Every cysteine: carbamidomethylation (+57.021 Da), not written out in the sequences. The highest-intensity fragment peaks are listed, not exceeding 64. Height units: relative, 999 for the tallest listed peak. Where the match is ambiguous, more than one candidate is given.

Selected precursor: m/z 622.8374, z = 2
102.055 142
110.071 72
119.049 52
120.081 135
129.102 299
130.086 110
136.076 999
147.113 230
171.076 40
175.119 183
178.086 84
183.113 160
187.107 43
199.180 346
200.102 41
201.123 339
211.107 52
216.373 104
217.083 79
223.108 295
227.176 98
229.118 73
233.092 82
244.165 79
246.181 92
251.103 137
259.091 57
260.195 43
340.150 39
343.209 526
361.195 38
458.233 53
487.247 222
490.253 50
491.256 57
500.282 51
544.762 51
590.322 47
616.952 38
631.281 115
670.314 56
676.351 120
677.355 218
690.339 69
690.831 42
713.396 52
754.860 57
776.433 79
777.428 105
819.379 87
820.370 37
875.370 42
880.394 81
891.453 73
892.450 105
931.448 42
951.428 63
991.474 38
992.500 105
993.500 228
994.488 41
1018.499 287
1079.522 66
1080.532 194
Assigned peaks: y1 +K 147.11, y2 +P 244.17, y4 +QQ 500.28, y6 +NV 713.40, y9 +SSM 1018.50, b2 +LI 227.18, y1-H2O 129.10, y1-NH3 130.09, a2 199.18
Putative peptide: LISSMNVQQPK
Probability correct: 99%
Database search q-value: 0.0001
Observed mass: 1243.660 Da
Residues whose order the peaks leave open: S3-M5, N6-V7

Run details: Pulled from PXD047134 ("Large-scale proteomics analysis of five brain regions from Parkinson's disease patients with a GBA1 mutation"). Sample source (organism): Homo sapiens. Recorded for this sample: material: brain tissue; clinical group: idiopathic Parkinson's disease. Proteolysis was carried out with trypsin. Recorded with HCD fragmentation (instrument: Q Exactive HF).